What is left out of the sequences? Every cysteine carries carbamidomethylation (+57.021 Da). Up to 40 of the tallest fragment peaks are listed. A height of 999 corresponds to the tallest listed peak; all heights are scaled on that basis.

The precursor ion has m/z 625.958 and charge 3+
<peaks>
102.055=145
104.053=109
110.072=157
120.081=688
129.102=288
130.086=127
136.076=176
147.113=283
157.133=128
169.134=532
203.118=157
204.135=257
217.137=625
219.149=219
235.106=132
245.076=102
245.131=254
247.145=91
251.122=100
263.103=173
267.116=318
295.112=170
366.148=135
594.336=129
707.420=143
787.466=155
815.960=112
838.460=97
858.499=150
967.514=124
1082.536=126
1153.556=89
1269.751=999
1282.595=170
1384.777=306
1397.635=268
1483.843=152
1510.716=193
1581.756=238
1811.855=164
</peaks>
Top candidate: M(ox)FALDEADEMLSRGFK
Estimated confidence: 99%
Modifications: oxidation on M1 | Elemental formula: C81H126N20O27S2 | Theoretical neutral mass: 1874.8543 Da | Cleavages seen: 10 of 15 | Protein: RNA helicase (eif4a1a, Q802C9) | Residues: 178-193 | Taxon: Danio rerio | Observed mass: 1874.852 Da
Ions assigned: 102.055 (imm(E)) | 104.053 (imm(M)) | 120.081 (imm(F)) | 129.102 (y1-18) | 130.086 (y1-17) | 147.113 (y1) | 267.116 (a2) | 295.112 (b2) | 366.148 (b3) | 594.336 (y5) | 707.420 (y6) | 838.460 (y7) | 1082.536 (y9) | 1153.556 (y10) | 1282.595 (y11) | 1397.635 (y12) | 1510.716 (y13) | 1581.756 (y14)

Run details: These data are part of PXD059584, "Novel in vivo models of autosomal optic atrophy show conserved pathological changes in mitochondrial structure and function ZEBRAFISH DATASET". Biological source: Danio rerio. The sample: material: larval heads. The digest was prepared with trypsin. The mass spectrometer used for acquisition was Q Exactive. Where isotope peaks gave a fragment's charge, it was converted to its singly charged m/z.